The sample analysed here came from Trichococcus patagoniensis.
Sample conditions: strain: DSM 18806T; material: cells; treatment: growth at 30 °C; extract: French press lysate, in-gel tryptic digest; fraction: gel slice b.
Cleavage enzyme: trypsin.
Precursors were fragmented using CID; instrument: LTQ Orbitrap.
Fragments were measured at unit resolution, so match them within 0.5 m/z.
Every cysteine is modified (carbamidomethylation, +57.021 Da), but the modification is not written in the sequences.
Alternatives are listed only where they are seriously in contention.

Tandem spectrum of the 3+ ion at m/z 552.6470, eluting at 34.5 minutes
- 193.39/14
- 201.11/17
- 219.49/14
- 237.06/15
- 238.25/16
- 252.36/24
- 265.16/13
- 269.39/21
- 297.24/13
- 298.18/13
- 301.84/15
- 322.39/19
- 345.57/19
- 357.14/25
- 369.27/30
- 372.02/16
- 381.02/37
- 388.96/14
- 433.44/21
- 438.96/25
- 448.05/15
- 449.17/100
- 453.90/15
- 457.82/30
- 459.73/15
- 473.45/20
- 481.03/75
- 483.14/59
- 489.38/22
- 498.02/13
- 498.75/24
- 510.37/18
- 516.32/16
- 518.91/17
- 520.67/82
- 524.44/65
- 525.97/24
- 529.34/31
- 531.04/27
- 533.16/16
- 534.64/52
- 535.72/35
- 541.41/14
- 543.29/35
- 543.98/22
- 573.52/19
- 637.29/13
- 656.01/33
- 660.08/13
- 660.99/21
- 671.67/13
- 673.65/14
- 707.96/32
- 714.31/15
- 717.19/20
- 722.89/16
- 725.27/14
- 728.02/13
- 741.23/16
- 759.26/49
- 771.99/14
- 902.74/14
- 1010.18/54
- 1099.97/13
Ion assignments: 529.34 y5; 265.16 y5^2; 449.17 y9^2; 498.75 y10^2; 531.04 b5; 660.08 b6; 759.26 b7; 656.01 b13^2; 741.23 b15^2 or b7-H2O
Peptide call: TGKIMEVPVGDALIGR - 98%
Modified residues: none
Formula: C72H126N20O22S
Explained intensity: 19%
Backbone bonds with an ion: 5 of 15
Taxon: Trichococcus patagoniensis
Measured neutral mass: 1654.919 Da